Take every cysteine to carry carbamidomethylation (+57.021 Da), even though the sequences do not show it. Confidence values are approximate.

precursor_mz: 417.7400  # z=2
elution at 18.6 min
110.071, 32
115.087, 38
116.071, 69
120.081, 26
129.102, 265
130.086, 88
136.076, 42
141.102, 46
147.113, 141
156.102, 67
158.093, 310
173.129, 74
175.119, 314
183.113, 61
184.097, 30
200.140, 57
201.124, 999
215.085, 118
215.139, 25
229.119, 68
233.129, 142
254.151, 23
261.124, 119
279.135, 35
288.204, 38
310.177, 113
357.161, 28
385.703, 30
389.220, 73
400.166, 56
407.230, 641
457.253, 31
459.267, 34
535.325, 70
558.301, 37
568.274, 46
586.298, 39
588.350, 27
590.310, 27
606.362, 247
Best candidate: DIAKPYK
Reliability: confident
Precursor error: +0.9 ppm | Bond coverage: 5 of 6 | Protein: Interleukin-1 receptor-like 1 (IL1RL1, Q01638) | Position in protein: 363-369 | Species: Homo sapiens | Order not fixed by the main ion series: D1-I2
Marked peaks:
110.071, 32 = n/a
115.087, 38 = n/a
116.071, 69 = n/a
120.081, 26 = n/a
129.102, 265 = y1-H2O
130.086, 88 = y1-NH3
136.076, 42 = imm. Y
141.102, 46 = n/a
147.113, 141 = y1
156.102, 67 = n/a
158.093, 310 = n/a
173.129, 74 = n/a
175.119, 314 = n/a
183.113, 61 = n/a
184.097, 30 = n/a
200.140, 57 = internal AK
201.124, 999 = a2
215.085, 118 = n/a
215.139, 25 = n/a
229.119, 68 = b2
233.129, 142 = internal PY-CO
254.151, 23 = b5-H2O(2+)
261.124, 119 = internal PY
279.135, 35 = n/a
288.204, 38 = n/a
310.177, 113 = y2
357.161, 28 = n/a
385.703, 30 = n/a
389.220, 73 = y3-H2O
400.166, 56 = n/a
407.230, 641 = y3
457.253, 31 = n/a
459.267, 34 = n/a
535.325, 70 = y4
558.301, 37 = n/a
568.274, 46 = n/a
586.298, 39 = n/a
588.350, 27 = n/a
590.310, 27 = n/a
606.362, 247 = y5

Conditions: Sampled organism(s): Homo sapiens. Recorded for this sample: strain: HEK293T; material: cells; genotype: control vector; treatment: control (empty vector); extract: anti-Flag immunoprecipitation. Proteins were proteolysed with trypsin. Instrument = Orbitrap Fusion Lumos; fragmentation = HCD.